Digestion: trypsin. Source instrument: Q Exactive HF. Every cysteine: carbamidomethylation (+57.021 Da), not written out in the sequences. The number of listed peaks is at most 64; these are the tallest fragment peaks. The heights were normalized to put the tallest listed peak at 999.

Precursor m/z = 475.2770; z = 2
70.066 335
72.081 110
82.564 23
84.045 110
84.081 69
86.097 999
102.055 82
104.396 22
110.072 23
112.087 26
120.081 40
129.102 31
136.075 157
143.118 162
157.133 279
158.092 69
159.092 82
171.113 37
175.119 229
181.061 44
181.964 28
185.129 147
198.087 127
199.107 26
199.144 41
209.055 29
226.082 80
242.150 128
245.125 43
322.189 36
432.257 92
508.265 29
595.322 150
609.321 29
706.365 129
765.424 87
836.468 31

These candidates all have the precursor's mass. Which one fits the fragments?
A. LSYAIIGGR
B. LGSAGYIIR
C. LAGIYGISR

C, that is, LAGIYGISR. b and y ion matches: 2 for A, 3 for B and 7 for C.

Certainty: 0.99
Identified fragments:
| m/z | ion |
|---|---|
| 86.097 | L/I immonium |
| 112.087 | R-NH3 immonium |
| 136.075 | Y immonium |
| 143.118 | internal GI-CO |
| 157.133 | a2 |
| 158.092 | y1-NH3 |
| 171.113 | internal GI |
| 175.119 | y1 |
| 185.129 | b2 |
| 242.150 | b3 |
| 245.125 | y2-NH3 |
| 432.257 | y4 |
| 595.322 | y5 |
| 765.424 | y7 |
| 836.468 | y8 |